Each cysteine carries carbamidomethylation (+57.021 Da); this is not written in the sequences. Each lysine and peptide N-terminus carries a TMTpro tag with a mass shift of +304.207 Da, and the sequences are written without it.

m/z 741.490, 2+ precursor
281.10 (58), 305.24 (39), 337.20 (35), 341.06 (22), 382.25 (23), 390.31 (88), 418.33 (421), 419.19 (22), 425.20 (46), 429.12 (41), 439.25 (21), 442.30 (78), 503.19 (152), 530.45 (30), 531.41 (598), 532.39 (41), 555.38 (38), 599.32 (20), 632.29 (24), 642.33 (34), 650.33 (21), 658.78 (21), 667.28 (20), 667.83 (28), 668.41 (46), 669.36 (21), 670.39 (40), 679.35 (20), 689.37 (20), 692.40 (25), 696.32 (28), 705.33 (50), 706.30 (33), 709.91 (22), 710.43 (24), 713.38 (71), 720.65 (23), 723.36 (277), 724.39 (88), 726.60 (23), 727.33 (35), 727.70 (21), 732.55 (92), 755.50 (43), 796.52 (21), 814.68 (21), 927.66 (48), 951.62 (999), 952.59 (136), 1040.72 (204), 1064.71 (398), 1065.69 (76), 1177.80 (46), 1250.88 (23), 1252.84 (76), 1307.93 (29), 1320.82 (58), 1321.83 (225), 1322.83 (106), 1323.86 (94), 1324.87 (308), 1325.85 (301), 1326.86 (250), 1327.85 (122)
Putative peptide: LIPVSLLPLGR - 99%
Mods: only the fixed ones
Formula: C64[13C]7H125N15[15N]2O16
Cleavages seen: 8 of 10
Neutral mass: 1480.965 Da
Order not fixed by the main ion series: P3-V4, P8-L9
Interpreted peaks:
442.30: y4
555.38: y5 +L
668.41: y6 +L
755.50: y7 +S
951.62: y9 +PV
1064.71: y10 +I
418.33: b1 +L
531.41: b2 +I
814.68: b5 +PVS
927.66: b6 +L
1040.72: b7 +L
1250.88: b9 +PL
1307.93: b10 +G
425.20: y4-NH3
796.52: b5-H2O
390.31: a1
732.55: prec-H2O^2
419.19: b1 isotope
532.39: b2 isotope
669.36: y6 isotope
952.59: y9 isotope
1065.69: y10 isotope

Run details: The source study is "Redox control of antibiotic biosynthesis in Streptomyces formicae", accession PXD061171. The origin of the sample is Streptomyces formicae. Experimental condition: material: whole-cell biomass; medium: SFM agar; time: 5 days growth. The proteins underwent trypsin digestion. Run on Orbitrap Eclipse, fragmented with CID. Low-resolution MS/MS; allow 0.5 m/z on fragment masses.